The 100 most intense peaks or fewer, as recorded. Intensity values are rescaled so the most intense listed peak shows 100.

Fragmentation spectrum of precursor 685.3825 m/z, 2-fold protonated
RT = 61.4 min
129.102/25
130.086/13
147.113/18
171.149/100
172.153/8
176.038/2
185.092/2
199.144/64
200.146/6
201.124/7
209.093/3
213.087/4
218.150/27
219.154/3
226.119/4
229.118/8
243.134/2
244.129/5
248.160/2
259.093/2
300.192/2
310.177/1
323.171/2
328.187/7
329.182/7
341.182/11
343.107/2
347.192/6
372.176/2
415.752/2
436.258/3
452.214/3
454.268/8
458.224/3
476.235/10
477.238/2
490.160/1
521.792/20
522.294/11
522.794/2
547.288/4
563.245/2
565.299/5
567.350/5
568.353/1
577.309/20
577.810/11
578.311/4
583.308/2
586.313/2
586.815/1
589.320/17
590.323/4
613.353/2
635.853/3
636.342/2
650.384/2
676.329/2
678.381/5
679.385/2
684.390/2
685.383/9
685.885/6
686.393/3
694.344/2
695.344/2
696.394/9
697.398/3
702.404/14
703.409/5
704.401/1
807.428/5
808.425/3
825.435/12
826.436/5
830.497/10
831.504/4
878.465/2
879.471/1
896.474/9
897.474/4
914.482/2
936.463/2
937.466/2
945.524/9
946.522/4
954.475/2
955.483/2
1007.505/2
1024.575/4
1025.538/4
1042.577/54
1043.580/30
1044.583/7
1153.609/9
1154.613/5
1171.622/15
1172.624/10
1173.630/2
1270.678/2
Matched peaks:
m/z 147.113: y1 +K
m/z 218.150: y2 +A
m/z 347.192: y3 +E
m/z 476.235: y4 +E
m/z 589.320: y5 +L
m/z 702.404: y6 +L
m/z 830.497: y7 +K
m/z 415.752: y7++
m/z 945.524: y8 +D
m/z 1042.577: y9 +P
m/z 521.792: y9++
m/z 1171.622: y10 +E
m/z 586.313: y10++
m/z 1270.678: y11 +V
m/z 635.853: y11++
m/z 199.144: b2 +VV
m/z 328.187: b3 +E
m/z 129.102: y1-H2O
m/z 130.086: y1-NH3
m/z 201.124: y2-NH3
m/z 329.182: y3-H2O
m/z 458.224: y4-H2O
m/z 1024.575: y9-H2O
m/z 1153.609: y10-H2O
m/z 577.309: y10-H2O++
m/z 310.177: b3-H2O
m/z 171.149: a2
m/z 300.192: a3
m/z 685.383: precursor++
m/z 185.092: int. PD-CO
m/z 213.087: int. PD
m/z 229.118: int. VE
m/z 243.134: int. LE
m/z 244.129: int. DK
m/z 259.093: int. EE
m/z 341.182: int. PDK
m/z 372.176: int. LEE
m/z 454.268: int. PDKL
m/z 567.350: int. PDKLL
m/z 696.394: int. PDKLLE
m/z 172.153: a2 M+1
m/z 200.146: b2 M+1
m/z 219.154: y2 M+1
m/z 477.238: y4 M+1
m/z 522.294: y9++ M+1
m/z 522.794: y9++ M+2
m/z 568.353: int. PDKLL M+1
m/z 577.810: y10-H2O++ M+1
m/z 578.311: y10-H2O++ M+2
m/z 586.815: y10++ M+1
m/z 590.323: y5 M+1
m/z 685.885: precursor++ M+1
m/z 686.393: precursor++ M+2
m/z 697.398: int. PDKLLE M+1
m/z 703.409: y6 M+1
m/z 831.504: y7 M+1
m/z 946.522: y8 M+1
m/z 1043.580: y9 M+1
m/z 1044.583: y9 M+2
m/z 1154.613: y10-H2O M+1
m/z 1172.624: y10 M+1
m/z 1173.630: y10 M+2
Sequence: VVEPDKLLEEAK (confidence 0.99)
Modifications: none
Calculated mass: 1368.7500 Da
Share of listed intensity explained: 86%
Order not shown by the fragments: none

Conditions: Sample details: organism: Clostridium kluyveri-dominated enrichment culture; material: cell pellet; medium: mineral medium. Digestion: trypsin. Spectra were recorded on Q Exactive using HCD fragmentation.